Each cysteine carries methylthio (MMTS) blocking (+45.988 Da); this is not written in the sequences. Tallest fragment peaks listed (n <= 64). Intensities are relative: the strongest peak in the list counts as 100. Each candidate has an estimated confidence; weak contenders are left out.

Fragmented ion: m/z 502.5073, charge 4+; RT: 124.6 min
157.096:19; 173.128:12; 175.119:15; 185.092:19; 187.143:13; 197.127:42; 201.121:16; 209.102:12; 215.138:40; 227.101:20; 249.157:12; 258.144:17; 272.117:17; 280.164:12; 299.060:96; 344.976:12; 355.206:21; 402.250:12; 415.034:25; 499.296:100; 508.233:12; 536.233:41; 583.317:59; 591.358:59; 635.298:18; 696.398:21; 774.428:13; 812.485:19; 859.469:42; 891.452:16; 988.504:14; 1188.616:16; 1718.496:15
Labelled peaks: y5 583.317; y7 859.469; b4 536.233; y6 696.398; y3 355.206; b5 635.298; b2 258.144; y2-NH3 201.121; y10 1188.616; y8 988.504
Assignment: KEDYVSPSLEYLVEHAK
Est. probability: 99%
Modifications: none
Chemical formula: C91H139N21O30
Calculated monoisotopic mass: 2005.9997 Da
Mass error: +0.2 ppm
Intensity explained: 30%
Measured neutral mass: 2006.000 Da

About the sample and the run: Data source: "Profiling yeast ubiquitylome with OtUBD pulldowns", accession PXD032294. The sample was taken from Saccharomyces cerevisiae. Experimental condition: material: whole cell lysate, affinity pulldown eluate; medium: YPD; time: mid-exponential phase. Proteolysis was carried out with trypsin. Which instrument? Q Exactive.